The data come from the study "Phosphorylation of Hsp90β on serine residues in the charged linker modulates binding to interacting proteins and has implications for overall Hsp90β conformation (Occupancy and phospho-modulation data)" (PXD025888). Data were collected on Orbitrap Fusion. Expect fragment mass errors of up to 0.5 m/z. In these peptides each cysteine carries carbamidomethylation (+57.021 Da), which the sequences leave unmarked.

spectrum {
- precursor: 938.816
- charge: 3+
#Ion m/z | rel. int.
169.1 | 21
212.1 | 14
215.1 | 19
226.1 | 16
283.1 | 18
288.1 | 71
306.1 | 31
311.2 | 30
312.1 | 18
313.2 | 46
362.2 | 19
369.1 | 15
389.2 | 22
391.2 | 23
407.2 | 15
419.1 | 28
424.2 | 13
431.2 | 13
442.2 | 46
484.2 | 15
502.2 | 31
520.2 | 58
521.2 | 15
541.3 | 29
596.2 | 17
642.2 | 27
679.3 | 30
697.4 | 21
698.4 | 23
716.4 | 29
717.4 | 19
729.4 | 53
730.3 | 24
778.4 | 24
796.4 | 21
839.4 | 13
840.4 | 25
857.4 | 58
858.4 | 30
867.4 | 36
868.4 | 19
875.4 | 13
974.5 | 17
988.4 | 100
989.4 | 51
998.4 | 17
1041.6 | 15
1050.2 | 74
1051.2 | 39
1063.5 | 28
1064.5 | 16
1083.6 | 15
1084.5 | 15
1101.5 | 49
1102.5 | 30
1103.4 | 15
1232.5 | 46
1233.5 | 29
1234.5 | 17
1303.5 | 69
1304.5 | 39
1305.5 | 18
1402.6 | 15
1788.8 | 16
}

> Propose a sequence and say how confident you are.
ASFITPVPGGVGPMTVAMLMQSTVESAK[Label:13C(6)15N(2)], confident

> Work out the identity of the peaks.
{"988.4": "y9", "1050.2": "y21^2", "288.1": "b3-H2O", "1303.5": "y12", "857.4": "y8", "520.2": "b5", "729.4": "y7", "989.4": "y9 isotope", "1101.5": "y10", "1232.5": "y11", "313.2": "y3", "442.2": "y4", "1304.5": "y12 isotope", "306.1": "b3", "502.2": "b5-H2O", "858.4": "y8 isotope", "1102.5": "y10 isotope", "1233.5": "y11 isotope", "541.3": "y5", "716.4": "b7", "419.1": "b4", "642.2": "y6", "840.4": "y8-NH3", "730.3": "y7 isotope", "391.2": "a4", "226.1": "y2", "1788.8": "y17", "1084.5": "y10-NH3", "407.2": "b8^2", "1083.6": "b12", "521.2": "b5 isotope", "1402.6": "y13", "839.4": "y8-H2O", "424.2": "y4-H2O"}

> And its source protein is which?
C-1-tetrahydrofolate synthase, cytoplasmic (MTHFD1, P11586), residues 265 to 292.

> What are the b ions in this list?
b3, b4, b5, b7, b8 and b12.